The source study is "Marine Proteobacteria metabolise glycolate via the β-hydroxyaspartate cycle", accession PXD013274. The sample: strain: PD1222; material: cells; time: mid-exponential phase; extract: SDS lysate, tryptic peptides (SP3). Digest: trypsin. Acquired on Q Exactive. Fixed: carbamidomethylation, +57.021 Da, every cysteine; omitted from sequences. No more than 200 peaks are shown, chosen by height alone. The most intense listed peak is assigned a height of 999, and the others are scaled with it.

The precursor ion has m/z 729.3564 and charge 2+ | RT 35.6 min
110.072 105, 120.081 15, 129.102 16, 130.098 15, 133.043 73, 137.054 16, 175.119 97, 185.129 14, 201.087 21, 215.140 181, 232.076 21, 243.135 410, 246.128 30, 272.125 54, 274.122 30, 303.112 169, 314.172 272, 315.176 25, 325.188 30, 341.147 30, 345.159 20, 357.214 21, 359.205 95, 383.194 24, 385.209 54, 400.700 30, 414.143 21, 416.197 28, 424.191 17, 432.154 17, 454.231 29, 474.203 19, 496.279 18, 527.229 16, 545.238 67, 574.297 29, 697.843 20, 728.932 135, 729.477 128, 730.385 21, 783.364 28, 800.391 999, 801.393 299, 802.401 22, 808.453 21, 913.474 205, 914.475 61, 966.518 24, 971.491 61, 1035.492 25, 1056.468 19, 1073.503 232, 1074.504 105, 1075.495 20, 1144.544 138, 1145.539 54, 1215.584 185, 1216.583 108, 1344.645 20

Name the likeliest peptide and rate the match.
#1 IEAACLPENTPSR (0.99)

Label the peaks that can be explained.
133.043 (C(cam) immonium), 175.119 (y_1), 201.087 (int EA), 215.140 (a_2), 232.076 (int AC), 243.135 (b_2), 246.128 (int CL-CO), 272.125 (int EAA), 274.122 (int CL), 303.112 (int AAC), 314.172 (b_3), 315.176 (b_3 isotope), 341.147 (int PEN), 345.159 (int ACL), 357.214 (a_4), 359.205 (y_3), 385.209 (b_4), 400.700 (y_7++), 416.197 (int AACL), 432.154 (int EAAC), 454.231 (int LPEN), 527.229 (b_5-H2O), 545.238 (b_5), 574.297 (y_5), 783.364 (y_7-NH3), 800.391 (y_7), 801.393 (y_7 isotope), 802.401 (y_7 2nd isotope), 913.474 (y_8), 914.475 (y_8 isotope), 1056.468 (y_9-NH3), 1073.503 (y_9), 1074.504 (y_9 isotope), 1144.544 (y_10), 1145.539 (y_10 isotope), 1215.584 (y_11), 1216.583 (y_11 isotope)

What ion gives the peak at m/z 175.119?
The ion y_1 gives the peak at m/z 175.119; it corresponds to the last residue (R), charge 1+.

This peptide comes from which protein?
GCN5-related N-acetyltransferase (Pden_4313, A1BA33), residues 137 to 149.